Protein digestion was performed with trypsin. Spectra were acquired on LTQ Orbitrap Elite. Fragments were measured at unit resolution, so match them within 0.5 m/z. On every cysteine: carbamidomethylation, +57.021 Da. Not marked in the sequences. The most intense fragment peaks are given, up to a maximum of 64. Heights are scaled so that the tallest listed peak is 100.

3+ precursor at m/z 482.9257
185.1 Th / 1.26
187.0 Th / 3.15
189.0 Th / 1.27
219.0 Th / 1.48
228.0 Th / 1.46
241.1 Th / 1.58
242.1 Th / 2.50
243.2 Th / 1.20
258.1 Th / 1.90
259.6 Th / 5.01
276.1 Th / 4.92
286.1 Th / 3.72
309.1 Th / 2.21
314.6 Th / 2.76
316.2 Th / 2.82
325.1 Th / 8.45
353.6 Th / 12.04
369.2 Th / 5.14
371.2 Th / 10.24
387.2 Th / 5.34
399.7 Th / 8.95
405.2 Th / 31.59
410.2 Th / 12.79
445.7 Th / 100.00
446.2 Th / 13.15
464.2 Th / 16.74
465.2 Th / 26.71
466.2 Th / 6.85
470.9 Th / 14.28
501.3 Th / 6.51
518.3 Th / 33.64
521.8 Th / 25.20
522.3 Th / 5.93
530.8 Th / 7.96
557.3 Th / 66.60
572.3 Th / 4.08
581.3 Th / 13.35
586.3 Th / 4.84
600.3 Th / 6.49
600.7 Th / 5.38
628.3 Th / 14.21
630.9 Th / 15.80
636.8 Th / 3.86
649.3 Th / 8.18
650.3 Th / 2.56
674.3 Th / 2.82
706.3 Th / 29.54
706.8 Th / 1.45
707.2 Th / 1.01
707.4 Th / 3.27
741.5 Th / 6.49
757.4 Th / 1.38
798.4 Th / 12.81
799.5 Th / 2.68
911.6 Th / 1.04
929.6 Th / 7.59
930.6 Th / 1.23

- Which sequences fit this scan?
  ADVTGIALGMIETR
Confidence: 99%

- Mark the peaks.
  276.1: y_2
405.2: y_3
518.3: y_4
259.6: y_4^2
649.3: y_5
325.1: y_5^2
706.3: y_6
353.6: y_6^2
410.2: y_7^2
445.7: y_8^2
530.8: y_10^2
581.3: y_11^2
630.9: y_12^2
187.0: b_2
286.1: b_3
557.3: b_6
628.3: b_7
314.6: b_7^2
741.5: b_8
371.2: b_8^2
798.4: b_9
399.7: b_9^2
929.6: b_10
465.2: b_10^2
586.3: b_12^2
636.8: b_13^2
501.3: y_4-17
572.3: y_11-18^2
369.2: b_4-18
521.8: b_11^2 or y_10-18^2
650.3: y_5 13C
799.5: b_9 13C
930.6: b_10 13C

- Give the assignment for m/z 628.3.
  m/z 628.3 is assigned as b_7, that is, the first 7 residues (ADVTGIA), charge 1+.